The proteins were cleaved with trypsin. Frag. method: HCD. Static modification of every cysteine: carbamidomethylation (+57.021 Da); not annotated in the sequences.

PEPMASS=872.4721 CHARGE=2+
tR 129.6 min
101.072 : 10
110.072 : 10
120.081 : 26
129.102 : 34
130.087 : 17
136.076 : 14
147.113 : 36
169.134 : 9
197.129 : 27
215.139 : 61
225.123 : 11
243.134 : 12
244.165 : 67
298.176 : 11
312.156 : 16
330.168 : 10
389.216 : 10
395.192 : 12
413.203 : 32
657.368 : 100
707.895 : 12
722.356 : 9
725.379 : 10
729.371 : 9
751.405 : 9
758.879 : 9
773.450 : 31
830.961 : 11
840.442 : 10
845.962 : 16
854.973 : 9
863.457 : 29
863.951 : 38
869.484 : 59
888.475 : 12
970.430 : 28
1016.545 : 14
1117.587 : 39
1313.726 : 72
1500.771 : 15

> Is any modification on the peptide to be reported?
No, none to report.

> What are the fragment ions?
mz,ion
657.368,y12++
1313.726,y12
244.165,y2
215.139,a2
869.484,y8
1117.587,y10
863.951,prec-NH3++
147.113,y1
129.102,y1-H2O
413.203,b4-H2O
863.457,prec-H2O++
197.129,internal PV
120.081,imm F
130.087,y1-NH3
312.156,b3-H2O
1500.771,b14
1016.545,y9
707.895,y13++
243.134,b2
225.123,b2-H2O
298.176,internal TPV
330.168,b3
169.134,internal PV-CO
751.405,y14++

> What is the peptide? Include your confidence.
ELSTPVTFPDGRSLPK
Certainty: very high

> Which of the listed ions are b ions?
b2, b3 and b14.

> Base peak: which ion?
At m/z 657.368 the ion is y12++, which denotes the last 12 residues (PVTFPDGRSLPK), charge 2+.

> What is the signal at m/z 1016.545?
m/z 1016.545 = y9; the last 9 residues (FPDGRSLPK), charge 1+.

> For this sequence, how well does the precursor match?
Expected m/z 872.4674; deviation +5.4 ppm.